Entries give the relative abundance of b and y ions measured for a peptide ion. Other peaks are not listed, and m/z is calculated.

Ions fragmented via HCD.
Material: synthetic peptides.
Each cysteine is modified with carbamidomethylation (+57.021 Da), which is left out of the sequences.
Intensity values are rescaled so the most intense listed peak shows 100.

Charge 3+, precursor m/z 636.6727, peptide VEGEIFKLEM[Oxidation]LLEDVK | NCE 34
147.113 | 64 y1+
229.118 | 100 b2+
246.181 | 84 y2+
286.140 | 18 b3+
361.208 | 20 y3+
415.182 | 7 b4+
490.251 | 37 y4+
603.335 | 25 y5+
617.342 | 24 y10++
690.876 | 47 y11++
716.419 | 21 y6+
747.418 | 24 y12++
803.430 | 5 b7+
811.939 | 7 y13++
840.450 | 61 y14++
863.454 | 21 y7+
904.971 | 23 y15++
992.497 | 25 y8+
1105.581 | 47 y9+
1233.676 | 21 y10+
1380.744 | 13 y11+

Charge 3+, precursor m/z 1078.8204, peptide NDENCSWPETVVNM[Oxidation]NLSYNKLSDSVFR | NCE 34
175.119 | 43 y1+
230.077 | 60 b2+
359.120 | 62 b3+
473.163 | 43 b4+
508.288 | 100 y4+
623.315 | 28 y5+
633.193 | 19 b5+
710.347 | 66 y6+
823.431 | 39 y7+
902.438 | 29 y15++
951.526 | 18 y8+
951.973 | 19 y16++
1001.507 | 11 y17++
1052.031 | 17 y18++
1065.569 | 34 y9+
1116.552 | 18 y19++
1165.078 | 94 y20++
1228.632 | 29 y10+
1258.118 | 11 y21++
1315.664 | 69 y11+
1428.748 | 28 y12+
1542.791 | 29 y13+

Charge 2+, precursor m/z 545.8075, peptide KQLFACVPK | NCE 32
147.113 | 10 y1+
244.166 | 100 y2+
257.161 | 9 b2+
294.679 | 1 b5++
343.234 | 8 y3+
361.189 | 1 y6++
370.245 | 8 b3+
472.755 | 10 b8++
503.265 | 7 y4+
517.313 | 4 b4+
574.302 | 15 y5+
588.350 | 7 b5+
721.370 | 32 y6+
748.381 | 12 b6+
834.454 | 56 y7+
847.449 | 24 b7+
944.502 | 3 b8+
962.513 | 27 y8+

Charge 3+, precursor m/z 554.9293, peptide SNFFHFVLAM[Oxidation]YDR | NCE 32
175.119 | 51 y1+
202.082 | 78 b2+
227.108 | 3 y3++
290.146 | 17 y2+
300.626 | 12 y4++
317.143 | 3 b5++
336.145 | 13 y5++
349.151 | 9 b3+
390.677 | 4 b6++
392.687 | 8 y6++
440.211 | 2 b7++
453.209 | 96 y3+
532.272 | 4 b9++
584.284 | 56 y9++
600.245 | 74 y4+
633.278 | 22 b5+
657.819 | 11 y10++
671.282 | 100 y5+
731.353 | 15 y11++
780.346 | 32 b6+
784.366 | 46 y6+
788.374 | 3 y12++
879.415 | 35 b7+
883.434 | 27 y7+
992.499 | 10 b8+
1030.503 | 27 y8+
1063.536 | 4 b9+
1167.562 | 5 y9+